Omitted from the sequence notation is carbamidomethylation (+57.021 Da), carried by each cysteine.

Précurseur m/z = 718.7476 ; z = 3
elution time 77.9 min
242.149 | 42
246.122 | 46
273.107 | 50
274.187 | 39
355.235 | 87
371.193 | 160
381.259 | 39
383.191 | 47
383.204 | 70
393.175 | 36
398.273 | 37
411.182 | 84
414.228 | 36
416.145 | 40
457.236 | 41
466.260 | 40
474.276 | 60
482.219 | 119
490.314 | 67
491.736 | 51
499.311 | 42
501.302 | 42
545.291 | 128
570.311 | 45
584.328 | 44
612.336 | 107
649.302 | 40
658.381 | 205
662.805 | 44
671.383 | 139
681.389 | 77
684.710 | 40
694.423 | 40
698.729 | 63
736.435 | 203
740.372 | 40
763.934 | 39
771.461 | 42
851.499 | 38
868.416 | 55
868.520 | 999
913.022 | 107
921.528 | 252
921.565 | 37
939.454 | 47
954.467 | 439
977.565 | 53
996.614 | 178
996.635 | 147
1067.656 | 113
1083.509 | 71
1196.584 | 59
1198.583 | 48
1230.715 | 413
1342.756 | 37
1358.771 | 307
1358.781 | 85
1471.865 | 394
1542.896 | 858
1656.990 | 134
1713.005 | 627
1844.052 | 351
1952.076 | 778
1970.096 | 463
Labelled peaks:
mz,ion
274.187,y(2) +VR
658.381,y(6)
771.461,y(7) +L
868.520,y(8) +P
996.614,y(9) +K
1067.656,y(10) +A
1230.715,y(11) +Y
1358.781,y(12) +Q
1471.865,y(13) +L
736.435,y(13)++
1542.896,y(14) +A
1713.005,y(16) +GI
921.528,y(17)++ +E
1970.096,y(18) +Q
612.336,b(6)
457.236,y(4)-NH3
851.499,y(8)-NH3
671.383,y(12)-NH3++
913.022,y(17)-NH3++
1952.076,y(18)-H2O
482.219,b(5)-NH3
242.149,internal LQ
355.235,internal GIAL
371.193,internal LQE
Candidate: ALQEGIALQYAKPLLAAEVR - almost certain, 99%
Modifications: none; Molecular formula: C98H164N26O28; Intensity explained: 67%; Bond coverage: 13 of 19; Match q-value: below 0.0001; Measured neutral mass: 2153.221 Da; Stretches of unproven order: A1-L2, G5-I6, L15-E18, V19-R20

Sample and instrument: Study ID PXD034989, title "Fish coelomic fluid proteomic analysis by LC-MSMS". Protein digestion was performed with trypsin. The instrument in this experiment was timsTOF Pro.